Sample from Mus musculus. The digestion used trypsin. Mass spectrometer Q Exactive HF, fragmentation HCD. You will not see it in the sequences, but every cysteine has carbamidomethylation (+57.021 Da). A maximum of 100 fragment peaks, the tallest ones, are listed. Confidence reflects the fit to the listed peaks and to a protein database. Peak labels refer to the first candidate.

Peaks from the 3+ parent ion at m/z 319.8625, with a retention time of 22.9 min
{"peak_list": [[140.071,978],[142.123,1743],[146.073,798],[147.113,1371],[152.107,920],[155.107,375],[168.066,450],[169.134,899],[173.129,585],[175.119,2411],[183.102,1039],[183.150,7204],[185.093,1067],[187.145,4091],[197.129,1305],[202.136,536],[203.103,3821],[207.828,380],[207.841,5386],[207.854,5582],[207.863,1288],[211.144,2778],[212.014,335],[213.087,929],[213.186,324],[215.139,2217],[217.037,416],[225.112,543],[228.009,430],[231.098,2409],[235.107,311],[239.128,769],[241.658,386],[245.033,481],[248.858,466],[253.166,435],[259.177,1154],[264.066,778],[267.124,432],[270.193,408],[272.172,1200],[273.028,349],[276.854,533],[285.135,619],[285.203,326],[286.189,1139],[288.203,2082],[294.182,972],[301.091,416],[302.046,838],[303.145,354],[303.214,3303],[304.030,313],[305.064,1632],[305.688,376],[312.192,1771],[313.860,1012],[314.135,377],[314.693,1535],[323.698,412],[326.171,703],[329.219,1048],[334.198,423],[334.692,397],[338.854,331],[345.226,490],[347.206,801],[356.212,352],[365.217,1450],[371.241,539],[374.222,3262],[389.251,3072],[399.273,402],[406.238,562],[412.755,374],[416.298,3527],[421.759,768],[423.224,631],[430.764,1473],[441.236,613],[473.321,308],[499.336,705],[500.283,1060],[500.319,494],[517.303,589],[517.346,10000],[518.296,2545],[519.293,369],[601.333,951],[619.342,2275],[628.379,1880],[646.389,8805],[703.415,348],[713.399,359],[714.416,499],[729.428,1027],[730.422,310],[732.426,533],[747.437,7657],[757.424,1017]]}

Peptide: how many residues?
8 amino acid residues.

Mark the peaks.
147.113 [y1] | 183.150 [a2] | 187.145 [internal LT-28] | 197.129 [internal LT-18] | 203.103 [internal TE-28] | 211.144 [b2] | 213.087 [internal TE-18] | 215.139 [internal LT] | 231.098 [internal TE] | 259.177 [y4(2+)] | 270.193 [internal IR] | 285.203 [y2-18] | 286.189 [y2-17] | 294.182 [b3-18] | 303.214 [y2] | 312.192 [b3] | 313.860 [precursor-18(3+)] | 314.693 [y5-18(2+)] | 323.698 [y5(2+)] | 365.217 [y6-18(2+)] | 371.241 [internal TIR] | 374.222 [y6(2+)] | 399.273 [y3-17] | 406.238 [b7(2+)] | 416.298 [y3] | 421.759 [y7-18(2+)] | 423.224 [b4-18] | 430.764 [y7(2+)] | 441.236 [b4] | 499.336 [y4-18] | 500.283 [internal ETIR] | 500.319 [y4-17] | 517.346 [y4] | 628.379 [y5-18] | 646.389 [y5] | 729.428 [y6-18] | 747.437 [y6]

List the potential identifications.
{"PLTETIRK": "99%"}

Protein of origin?
Murinoglobulin-1 (Mug1, P28665), residues 728 to 735 (not unique: other genes encoding it, 1).

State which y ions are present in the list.
y1, y2, y3, y4, y5, y6 and y7.